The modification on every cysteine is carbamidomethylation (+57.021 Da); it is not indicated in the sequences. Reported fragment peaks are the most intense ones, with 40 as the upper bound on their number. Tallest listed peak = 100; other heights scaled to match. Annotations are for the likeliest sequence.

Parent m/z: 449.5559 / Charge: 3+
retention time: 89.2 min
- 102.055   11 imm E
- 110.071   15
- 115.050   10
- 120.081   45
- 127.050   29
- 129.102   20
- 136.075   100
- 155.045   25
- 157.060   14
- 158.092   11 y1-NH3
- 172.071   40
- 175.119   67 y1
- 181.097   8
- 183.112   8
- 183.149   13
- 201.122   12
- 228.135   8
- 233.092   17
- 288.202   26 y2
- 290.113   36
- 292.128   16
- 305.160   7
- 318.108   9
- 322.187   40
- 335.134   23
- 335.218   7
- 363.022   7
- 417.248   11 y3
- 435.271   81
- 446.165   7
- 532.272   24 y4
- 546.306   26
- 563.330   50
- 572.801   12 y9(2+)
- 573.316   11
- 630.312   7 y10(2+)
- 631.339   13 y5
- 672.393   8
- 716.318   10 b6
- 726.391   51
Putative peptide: SDDRIEVDELR, 0.99
Modified residues: none | Molecular formula: C54H91N17O23 | Calculated monoisotopic mass: 1345.6474 Da | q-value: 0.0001 | Neutral mass: 1345.646 Da | Order not shown by the fragments: D3-E6
Probable co-eluting peptide: GNYQLFR, charge 2, m/z 449.23; its peaks: 172.071 is b2, 322.187 is y2, 335.134 is b3, 435.271 is y3, 563.330 is y4, 726.391 is y5

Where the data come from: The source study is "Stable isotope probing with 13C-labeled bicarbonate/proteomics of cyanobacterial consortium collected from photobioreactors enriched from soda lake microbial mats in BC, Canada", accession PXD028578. Sample conditions: organism: cyanobacterial consortium (Candidatus Phormidium alkaliphilum with heterotrophic bacteria); material: cell pellet; treatment: 13C-bicarbonate (2% 13C); setting: stirred photobioreactor, 16:8 h light:dark. enzyme=trypsin. The instrument was Q Exactive, and the fragmentation method was HCD.